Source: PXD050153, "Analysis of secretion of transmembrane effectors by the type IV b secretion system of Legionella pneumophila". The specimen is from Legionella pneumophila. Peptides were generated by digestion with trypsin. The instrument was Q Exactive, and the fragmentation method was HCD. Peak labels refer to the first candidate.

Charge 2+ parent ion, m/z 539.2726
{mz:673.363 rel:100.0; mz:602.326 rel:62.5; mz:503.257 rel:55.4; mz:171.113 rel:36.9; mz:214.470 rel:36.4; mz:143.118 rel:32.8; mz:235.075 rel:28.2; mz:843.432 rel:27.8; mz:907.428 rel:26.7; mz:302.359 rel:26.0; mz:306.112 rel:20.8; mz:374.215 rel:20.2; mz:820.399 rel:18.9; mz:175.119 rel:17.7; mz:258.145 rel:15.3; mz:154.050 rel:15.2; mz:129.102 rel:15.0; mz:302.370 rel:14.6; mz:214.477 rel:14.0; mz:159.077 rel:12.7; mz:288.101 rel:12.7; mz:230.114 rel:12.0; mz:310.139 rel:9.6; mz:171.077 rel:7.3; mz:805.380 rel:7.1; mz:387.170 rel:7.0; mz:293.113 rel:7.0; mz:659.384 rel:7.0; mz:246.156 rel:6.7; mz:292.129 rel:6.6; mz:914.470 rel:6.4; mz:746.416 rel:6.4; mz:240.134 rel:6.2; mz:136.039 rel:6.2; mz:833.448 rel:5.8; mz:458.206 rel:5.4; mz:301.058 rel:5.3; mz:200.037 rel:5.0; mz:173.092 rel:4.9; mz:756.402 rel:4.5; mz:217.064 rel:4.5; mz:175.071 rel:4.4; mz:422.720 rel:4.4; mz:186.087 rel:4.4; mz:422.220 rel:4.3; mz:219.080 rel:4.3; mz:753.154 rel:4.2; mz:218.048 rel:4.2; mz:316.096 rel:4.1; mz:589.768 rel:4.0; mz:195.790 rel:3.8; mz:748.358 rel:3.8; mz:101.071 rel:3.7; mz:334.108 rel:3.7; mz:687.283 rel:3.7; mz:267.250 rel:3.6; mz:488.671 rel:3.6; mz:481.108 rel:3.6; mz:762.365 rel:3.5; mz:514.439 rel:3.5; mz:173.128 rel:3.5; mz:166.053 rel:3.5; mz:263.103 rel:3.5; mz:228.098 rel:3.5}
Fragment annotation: 101.071 -> Q immonium | 143.118 -> a2 | 159.077 -> int. AS | 171.113 -> b2 | 175.119 -> y1 | 217.064 -> int. SM(ox)-H2O | 219.080 -> int. M(ox)A | 235.075 -> int. SM(ox) | 240.134 -> b3-H2O | 246.156 -> y2 | 258.145 -> b3 | 288.101 -> int. ASM(ox)-H2O | 306.112 -> int. ASM(ox) | 374.215 -> y3 | 387.170 -> b4-H2O | 458.206 -> b5-H2O | 503.257 -> y4 | 602.326 -> y5 | 673.363 -> y6 | 756.402 -> y7-CH4SO | 820.399 -> y7 | 843.432 -> y8-CH4SO | 907.428 -> y8 | 914.470 -> y9-CH4SO
First choice: VASM(ox)AVEQAR
Match confidence: very high, 99%
PTMs: oxidation on M4; Elemental formula: C43H76N14O16S; Calculated monoisotopic mass: 1076.5284 Da; Error: +2.0 ppm; Bonds covered: 8 of 9; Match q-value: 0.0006; Neutral mass: 1076.531 Da; Order not fixed by the main ion series: V1-A2